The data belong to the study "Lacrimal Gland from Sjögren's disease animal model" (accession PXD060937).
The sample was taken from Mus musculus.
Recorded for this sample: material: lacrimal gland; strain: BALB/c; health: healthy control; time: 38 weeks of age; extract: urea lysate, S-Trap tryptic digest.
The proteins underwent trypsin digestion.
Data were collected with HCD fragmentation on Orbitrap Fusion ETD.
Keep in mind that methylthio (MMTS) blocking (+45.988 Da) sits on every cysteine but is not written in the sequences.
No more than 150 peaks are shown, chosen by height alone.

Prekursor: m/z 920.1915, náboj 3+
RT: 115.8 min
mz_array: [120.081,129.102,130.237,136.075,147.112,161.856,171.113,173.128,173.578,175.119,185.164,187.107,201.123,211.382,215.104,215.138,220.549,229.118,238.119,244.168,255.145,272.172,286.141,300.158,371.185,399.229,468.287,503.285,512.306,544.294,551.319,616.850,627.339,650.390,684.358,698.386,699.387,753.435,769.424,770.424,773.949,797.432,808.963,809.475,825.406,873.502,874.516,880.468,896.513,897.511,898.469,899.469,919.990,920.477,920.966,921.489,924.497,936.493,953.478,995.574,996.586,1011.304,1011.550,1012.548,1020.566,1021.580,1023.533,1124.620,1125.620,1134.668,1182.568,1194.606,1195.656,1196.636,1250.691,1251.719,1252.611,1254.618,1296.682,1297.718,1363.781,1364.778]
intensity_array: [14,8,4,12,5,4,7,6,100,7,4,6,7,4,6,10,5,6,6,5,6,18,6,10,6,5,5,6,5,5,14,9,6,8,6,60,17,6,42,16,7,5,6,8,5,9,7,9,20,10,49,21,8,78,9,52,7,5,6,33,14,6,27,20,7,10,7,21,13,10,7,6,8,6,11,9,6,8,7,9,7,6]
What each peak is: 175.119: y1 +R, 272.172: y2 +P, 698.386: y6, 769.424: y7 +A, 898.469: y8 +E, 1011.550: y9 +L, 1124.620: y10 +I, 1195.656: y11 +A, 171.113: b2 +LG, 300.158: b3 +E, 512.306: b5 +LV, 627.339: b6 +D, 684.358: b7 +G, 797.432: b8 +L, 896.513: b9 +V, 995.574: b10 +V, 1250.691: b13 +PSA, 1363.781: b14 +L, 255.145: y2-NH3, 880.468: y8-H2O, 873.502: y17-H2O²⁺, 173.128: internal VT-CO, 187.107: internal VD-CO, 201.123: internal VT, 215.104: internal VD, 286.141: internal DGL, 699.387: y6 13C, 770.424: y7 13C, 897.511: b9 13C, 899.469: y8 13C, 996.586: b10 13C, 1012.548: y9 13C, 1125.620: y10 13C, 1364.778: b14 13C
Suggested sequence: LGELVDGLVVPSALVTAILEAPVTEPR [0.99]
Monoisotopic mass: 2757.5528 Da | Error: -0.0 ppm | Matched intensity: 48% | Bond coverage: 18 of 26 | Organism: Mus musculus | Measured neutral mass: 2757.553 Da